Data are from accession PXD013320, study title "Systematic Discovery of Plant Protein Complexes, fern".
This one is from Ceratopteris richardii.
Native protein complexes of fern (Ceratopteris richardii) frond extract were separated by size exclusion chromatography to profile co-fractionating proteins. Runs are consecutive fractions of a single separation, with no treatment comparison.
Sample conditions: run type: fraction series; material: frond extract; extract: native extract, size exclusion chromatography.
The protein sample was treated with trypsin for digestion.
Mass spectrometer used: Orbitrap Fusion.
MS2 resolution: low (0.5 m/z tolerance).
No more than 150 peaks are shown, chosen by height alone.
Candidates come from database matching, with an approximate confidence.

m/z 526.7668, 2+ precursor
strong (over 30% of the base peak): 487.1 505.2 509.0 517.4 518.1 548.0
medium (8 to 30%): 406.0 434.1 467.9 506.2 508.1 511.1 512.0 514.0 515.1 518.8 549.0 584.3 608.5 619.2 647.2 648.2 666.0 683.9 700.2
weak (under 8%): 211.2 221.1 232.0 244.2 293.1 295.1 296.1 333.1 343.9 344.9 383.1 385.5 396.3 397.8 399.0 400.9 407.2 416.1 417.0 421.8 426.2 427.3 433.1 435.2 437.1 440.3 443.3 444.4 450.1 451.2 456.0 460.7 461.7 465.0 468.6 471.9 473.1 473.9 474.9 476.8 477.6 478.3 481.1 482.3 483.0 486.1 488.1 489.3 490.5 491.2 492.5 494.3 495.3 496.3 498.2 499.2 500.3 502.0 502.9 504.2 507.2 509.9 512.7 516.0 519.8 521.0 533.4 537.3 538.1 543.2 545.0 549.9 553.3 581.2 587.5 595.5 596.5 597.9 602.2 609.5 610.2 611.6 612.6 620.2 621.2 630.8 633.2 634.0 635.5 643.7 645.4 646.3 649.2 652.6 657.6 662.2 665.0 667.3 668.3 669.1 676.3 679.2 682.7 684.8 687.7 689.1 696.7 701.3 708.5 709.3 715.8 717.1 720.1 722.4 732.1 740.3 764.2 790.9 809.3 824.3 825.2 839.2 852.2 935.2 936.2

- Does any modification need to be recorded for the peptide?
  None.

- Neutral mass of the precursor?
  1051.519 Da, found by subtracting 1.00728 from the m/z and multiplying the difference by 2.

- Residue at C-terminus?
  Valine (V).

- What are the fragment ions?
  333.1 is y3+ | 434.1 is y4+ | 548.0 is y6+ | 647.2 is y7+ | 406.0 is b3+ | 505.2 is b4+ | 619.2 is b6+ | 487.1 is b4-H2O+ | 517.4 is precursor-H2O++ | 435.2 is y4+ iso1 | 488.1 is b4-H2O+ iso1 | 506.2 is b4+ iso1 | 549.0 is y6+ iso1 | 620.2 is b6+ iso1 | 648.2 is y7+ iso1

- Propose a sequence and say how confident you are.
  YEIVGGTNTV
Reliability: near certain, 99%

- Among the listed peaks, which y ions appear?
  y3, y4, y6 and y7.

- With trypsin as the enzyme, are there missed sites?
  Zero.

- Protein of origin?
  glycine--tRNA ligase (KP509_20G009400, A0A8T2SFW8), residues 678 to 687.

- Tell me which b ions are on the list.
  b3, b4 and b6.